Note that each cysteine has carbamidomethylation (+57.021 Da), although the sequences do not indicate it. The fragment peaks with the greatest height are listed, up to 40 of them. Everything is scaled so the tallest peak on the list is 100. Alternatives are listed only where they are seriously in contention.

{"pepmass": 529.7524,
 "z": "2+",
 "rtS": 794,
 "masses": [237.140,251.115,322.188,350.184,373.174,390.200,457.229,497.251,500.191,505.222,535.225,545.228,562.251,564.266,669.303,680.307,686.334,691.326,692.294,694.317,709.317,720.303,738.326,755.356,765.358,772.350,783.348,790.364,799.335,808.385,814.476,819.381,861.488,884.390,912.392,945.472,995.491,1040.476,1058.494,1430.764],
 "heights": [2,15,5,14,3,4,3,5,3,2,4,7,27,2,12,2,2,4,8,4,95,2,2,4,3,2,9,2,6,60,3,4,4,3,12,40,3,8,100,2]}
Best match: (ac)-AHVFGDNEK
ID confidence: 99%
Modified residues: acetylation on the N-terminus | Chemical formula: C46H67N13O16 | Cleavages seen: 7 of 8 | From protein: H(+)-transporting two-sector ATPase (AM587_10013361, W2I7V0) | Position in protein: 2-10 | Protein's organism: Phytophthora nicotianae | Residues the ladder does not order: A1-H2
Peak identities:
390.200: y3
505.222: y4
562.251: y5
709.317: y6
808.385: y7
251.115: b2
350.184: b3
497.251: b4
669.303: b6
783.348: b7
912.392: b8
373.174: y3-17
545.228: y5-17
692.294: y6-17
790.364: y7-18
322.188: a3
755.356: a7
884.390: a8
1058.494: prec

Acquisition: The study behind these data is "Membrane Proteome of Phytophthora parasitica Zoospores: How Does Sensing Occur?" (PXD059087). Source organism: Phytophthora nicotianae. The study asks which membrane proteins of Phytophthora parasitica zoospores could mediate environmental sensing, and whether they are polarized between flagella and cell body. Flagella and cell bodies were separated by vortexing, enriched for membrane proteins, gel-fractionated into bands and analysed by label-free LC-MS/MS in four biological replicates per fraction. Experimental condition: material: zoospore flagella membrane fraction; time: zoospore stage; medium: V8 liquid medium, then 2% water agar for 7 days, zoospores released in water; extract: membrane-enriched (Mem-PER), SDS-PAGE gel band in-gel tryptic digest. The protease used was trypsin. MS/MS acquired on timsTOF Pro.